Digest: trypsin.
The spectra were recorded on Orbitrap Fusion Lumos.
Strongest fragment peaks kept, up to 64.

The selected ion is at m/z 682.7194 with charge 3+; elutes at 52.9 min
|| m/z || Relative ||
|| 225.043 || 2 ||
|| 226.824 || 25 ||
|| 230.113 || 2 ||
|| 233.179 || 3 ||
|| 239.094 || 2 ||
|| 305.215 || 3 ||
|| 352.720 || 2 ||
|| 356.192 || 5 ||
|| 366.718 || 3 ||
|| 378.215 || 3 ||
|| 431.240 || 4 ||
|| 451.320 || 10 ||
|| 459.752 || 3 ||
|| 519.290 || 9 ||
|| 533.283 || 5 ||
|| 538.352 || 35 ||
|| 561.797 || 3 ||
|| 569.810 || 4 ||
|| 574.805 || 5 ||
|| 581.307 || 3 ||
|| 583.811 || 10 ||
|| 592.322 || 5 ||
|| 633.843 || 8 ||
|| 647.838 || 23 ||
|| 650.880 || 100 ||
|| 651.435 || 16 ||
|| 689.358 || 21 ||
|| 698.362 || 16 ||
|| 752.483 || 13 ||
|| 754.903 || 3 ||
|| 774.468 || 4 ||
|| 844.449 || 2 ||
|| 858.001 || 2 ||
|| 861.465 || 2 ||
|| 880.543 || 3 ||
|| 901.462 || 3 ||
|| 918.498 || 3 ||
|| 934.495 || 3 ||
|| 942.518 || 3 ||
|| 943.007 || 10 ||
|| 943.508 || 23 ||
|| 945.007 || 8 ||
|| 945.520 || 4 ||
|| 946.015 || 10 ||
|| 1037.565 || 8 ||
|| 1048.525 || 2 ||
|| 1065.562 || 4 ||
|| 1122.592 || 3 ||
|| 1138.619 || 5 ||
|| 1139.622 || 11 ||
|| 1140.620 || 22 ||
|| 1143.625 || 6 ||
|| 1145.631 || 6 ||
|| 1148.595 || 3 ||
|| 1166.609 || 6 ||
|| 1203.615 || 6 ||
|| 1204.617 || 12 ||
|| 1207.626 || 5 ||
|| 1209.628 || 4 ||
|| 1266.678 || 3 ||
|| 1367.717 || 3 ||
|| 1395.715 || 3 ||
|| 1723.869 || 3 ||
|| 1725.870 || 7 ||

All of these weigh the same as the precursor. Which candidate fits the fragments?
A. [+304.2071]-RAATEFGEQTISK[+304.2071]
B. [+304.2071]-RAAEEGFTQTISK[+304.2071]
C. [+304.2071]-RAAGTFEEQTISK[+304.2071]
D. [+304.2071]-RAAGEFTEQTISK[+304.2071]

Candidate B, [+304.2071]-RAAEEGFTQTISK[+304.2071]. Matched fragment ions of the b and y series: 14 for A, 18 for B, 15 for C and 13 for D.

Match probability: 0.99
Fragment annotation: 538.35 = y(2); 647.84 = b(9)²⁺; 689.36 = b(10)-H2O²⁺; 698.36 = b(10)²⁺; 651.44 = y(3); 752.48 = y(4); 451.32 = y(1); 583.81 = b(8)²⁺; 1037.57 = a(7); 1166.61 = b(8); 574.81 = b(8)-H2O²⁺; 1138.62 = a(8); 533.28 = b(7)²⁺; 431.24 = b(5)²⁺; 1065.56 = b(7); 1367.72 = a(10); 918.50 = b(6); 459.75 = b(6)²⁺; 305.22 = tag ion; 754.90 = b(11)²⁺; 901.46 = b(6)-NH3; 880.54 = y(5); 366.72 = b(4)²⁺; 1395.72 = b(10); 1148.60 = b(8)-H2O; 861.47 = b(5); 844.45 = b(5)-NH3